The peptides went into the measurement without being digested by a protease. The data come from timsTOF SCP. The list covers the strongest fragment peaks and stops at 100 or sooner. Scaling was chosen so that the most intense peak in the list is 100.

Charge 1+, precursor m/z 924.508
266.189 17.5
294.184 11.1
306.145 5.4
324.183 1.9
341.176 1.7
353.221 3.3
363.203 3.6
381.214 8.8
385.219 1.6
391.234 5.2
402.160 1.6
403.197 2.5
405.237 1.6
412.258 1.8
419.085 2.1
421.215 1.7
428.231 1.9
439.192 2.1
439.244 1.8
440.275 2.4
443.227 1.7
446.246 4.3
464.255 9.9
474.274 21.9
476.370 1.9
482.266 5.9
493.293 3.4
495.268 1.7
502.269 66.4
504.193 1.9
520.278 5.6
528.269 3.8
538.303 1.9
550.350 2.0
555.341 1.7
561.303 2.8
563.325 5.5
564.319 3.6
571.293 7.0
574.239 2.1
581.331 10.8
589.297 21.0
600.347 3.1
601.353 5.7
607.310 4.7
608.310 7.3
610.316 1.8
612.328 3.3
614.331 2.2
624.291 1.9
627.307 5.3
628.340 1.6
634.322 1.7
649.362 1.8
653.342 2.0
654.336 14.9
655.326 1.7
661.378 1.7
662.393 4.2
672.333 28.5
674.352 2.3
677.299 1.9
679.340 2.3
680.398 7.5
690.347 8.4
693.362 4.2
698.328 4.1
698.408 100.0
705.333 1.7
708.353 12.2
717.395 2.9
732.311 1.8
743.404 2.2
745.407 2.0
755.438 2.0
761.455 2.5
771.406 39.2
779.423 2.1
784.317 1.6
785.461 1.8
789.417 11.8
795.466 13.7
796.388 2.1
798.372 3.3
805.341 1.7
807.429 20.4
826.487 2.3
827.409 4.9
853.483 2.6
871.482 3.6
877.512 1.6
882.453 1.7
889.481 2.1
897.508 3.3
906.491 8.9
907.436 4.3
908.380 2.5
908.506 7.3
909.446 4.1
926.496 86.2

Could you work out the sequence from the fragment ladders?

The neutral mass is 923.501 Da for the 1+ precursor at m/z 924.508.

The y ladder begins at 19.018 (water plus a proton) and is read from the C-terminus:
y? 405.237: +386.219 = residues not identified by this step
y? 601.353: +196.116 = a gap (could be P + V, in either order)
y? 698.408: +97.055 = P
y? 795.466: +97.058 = P
What is left from the last y ion to MH+: 129.04 = E

b ladder, read from the N-terminal end, beginning with a proton (1.007):
b? 421.215: +420.208 = residues not identified by this step
b? 520.278: +99.063 = V
b? 607.310: +87.032 = S
b? 708.353: +101.043 = T
b? 807.429: +99.076 = V
MH+ minus water minus the last b ion: 99.07 = V

The complement of y 601.353 lies 97.05 from b 421.215: P

Calculated mass 923.496 Da; matched peptide EPPPVSTVV.

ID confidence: near certain
Assigned peaks: internal PPV = 294.184 | internal PPVS = 381.214 | internal PPPV = 391.234 | b4-18 = 403.197 | y4 = 405.237 | b4 = 421.215 | internal PPVST = 482.266 | b5-18 = 502.269 | b5 = 520.278 | internal PPVSTV = 581.331 | b6-18 = 589.297 | y6 = 601.353 | b6 = 607.310 | y7-18 = 680.398 | b7-18 = 690.347 | y7 = 698.408 | b7 = 708.353 | a8 = 779.423 | b8-18 = 789.417 | y8 = 795.466 | b8 = 807.429 | precursor-18 = 906.491